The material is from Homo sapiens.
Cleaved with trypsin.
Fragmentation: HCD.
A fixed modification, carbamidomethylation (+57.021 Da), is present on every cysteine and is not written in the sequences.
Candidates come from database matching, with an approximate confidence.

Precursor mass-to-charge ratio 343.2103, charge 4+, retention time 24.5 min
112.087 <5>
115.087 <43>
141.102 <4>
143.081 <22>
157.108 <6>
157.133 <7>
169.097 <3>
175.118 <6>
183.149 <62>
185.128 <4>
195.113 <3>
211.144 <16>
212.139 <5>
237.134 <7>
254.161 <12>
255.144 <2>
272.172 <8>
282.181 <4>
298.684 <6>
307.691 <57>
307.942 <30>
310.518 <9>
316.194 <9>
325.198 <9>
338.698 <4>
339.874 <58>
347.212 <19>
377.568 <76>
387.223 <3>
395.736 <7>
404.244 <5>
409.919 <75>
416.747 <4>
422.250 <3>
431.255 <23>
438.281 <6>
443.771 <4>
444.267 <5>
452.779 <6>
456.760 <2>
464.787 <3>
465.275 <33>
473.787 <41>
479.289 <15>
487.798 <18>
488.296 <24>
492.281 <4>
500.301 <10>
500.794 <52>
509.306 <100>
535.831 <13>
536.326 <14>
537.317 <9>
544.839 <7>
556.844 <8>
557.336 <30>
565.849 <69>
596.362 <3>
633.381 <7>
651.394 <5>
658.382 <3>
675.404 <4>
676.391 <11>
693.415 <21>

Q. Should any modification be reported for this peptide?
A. The answer is no.

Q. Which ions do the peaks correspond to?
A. imm. R-NH3 112.087 | a2 115.087 | internal AP-CO 141.102 | b2 143.081 | y1-H2O 157.108 | internal IA-CO 157.133 | internal AP 169.097 | y1 175.118 | internal PI-CO 183.149 | internal IA 185.128 | internal PP 195.113 | internal PI 211.144 | a3 212.139 | y2-H2O 254.161 | y2-NH3 255.144 | y2 272.172 | internal API 282.181 | y5++ 298.684 | y11++++ 307.691 | y11++++ iso1 307.942 | y8+++ 316.194 | internal APR 325.198 | y6-NH3++ 338.698 | y9+++ 339.874 | y6++ 347.212 | y10+++ 377.568 | y11+++ 409.919 | y7-NH3++ 416.747 | internal APRP 422.250 | internal IAPR 438.281 | y8-NH3++ 465.275 | y8++ 473.787 | y9-NH3++ 500.794 | y9++ 509.306 | y10-NH3++ 557.336 | y10++ 565.849 | y5 596.362 | internal PRPPAR 675.404 | y6-NH3 676.391 | y6 693.415

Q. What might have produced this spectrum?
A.
1) AAPIAPRPPARPR (99%)